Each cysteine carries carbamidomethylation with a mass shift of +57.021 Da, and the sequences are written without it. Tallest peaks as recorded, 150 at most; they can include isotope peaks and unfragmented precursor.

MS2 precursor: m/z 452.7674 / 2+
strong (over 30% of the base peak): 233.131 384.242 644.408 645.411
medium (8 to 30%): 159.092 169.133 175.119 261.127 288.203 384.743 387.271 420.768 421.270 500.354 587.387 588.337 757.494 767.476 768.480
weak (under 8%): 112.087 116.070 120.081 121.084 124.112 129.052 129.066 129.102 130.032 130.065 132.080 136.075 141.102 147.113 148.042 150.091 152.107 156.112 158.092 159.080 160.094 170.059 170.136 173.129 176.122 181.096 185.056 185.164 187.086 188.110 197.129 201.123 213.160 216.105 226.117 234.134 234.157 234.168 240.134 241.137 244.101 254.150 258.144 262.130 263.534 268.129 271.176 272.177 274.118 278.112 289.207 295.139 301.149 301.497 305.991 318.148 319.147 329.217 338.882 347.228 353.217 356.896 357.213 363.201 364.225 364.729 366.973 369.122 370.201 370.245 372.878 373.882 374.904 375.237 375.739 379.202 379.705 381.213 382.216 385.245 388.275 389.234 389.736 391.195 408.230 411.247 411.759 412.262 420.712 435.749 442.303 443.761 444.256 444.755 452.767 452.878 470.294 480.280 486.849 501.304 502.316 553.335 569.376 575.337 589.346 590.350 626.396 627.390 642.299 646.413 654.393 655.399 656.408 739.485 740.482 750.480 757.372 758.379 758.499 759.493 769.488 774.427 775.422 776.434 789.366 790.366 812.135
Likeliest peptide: M(ox)LGSLVLR, 0.99
Precursor mass error: -1.0 ppm
Cleavages seen: 7 of 7
Species: Homo sapiens
Observed mass: 903.520 Da
Annotated peaks:
112.087  immonium R-NH3
158.092  y1-NH3+
173.129  internal SL-CO
175.119  y1+
176.122  y1+ isotope
185.164  internal LV-CO
197.129  b2-CH4SO+
201.123  internal SL
213.160  internal LV
233.131  a2+
234.134  a2+ isotope
240.134  internal LGS-H2O
241.137  internal LGS-H2O isotope
254.150  b3-CH4SO+
258.144  internal LGS
261.127  b2+
262.130  b2+ isotope
271.176  y2-NH3+
272.177  y2-NH3+ isotope
288.203  y2+
289.207  y2+ isotope
318.148  b3+
357.213  internal GSLV
370.245  y3-NH3+
387.271  y3+
388.275  y3+ isotope
420.768  precursor-CH4SO++
421.270  precursor-CH4SO++ isotope
443.761  precursor-H2O++
444.256  precursor-NH3++
444.755  precursor-NH3++ isotope
452.767  precursor++
500.354  y4+
553.335  b6-CH4SO+
569.376  y5-H2O+
587.387  y5+
626.396  y6-H2O+
644.408  y6+
645.411  y6+ isotope
646.413  y6+ 2nd isotope
739.485  y7-H2O+
740.482  y7-H2O+ isotope
757.494  y7+
758.499  y7+ isotope

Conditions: This one is from Homo sapiens. Proteolytic enzyme: trypsin. Fragmentation | HCD.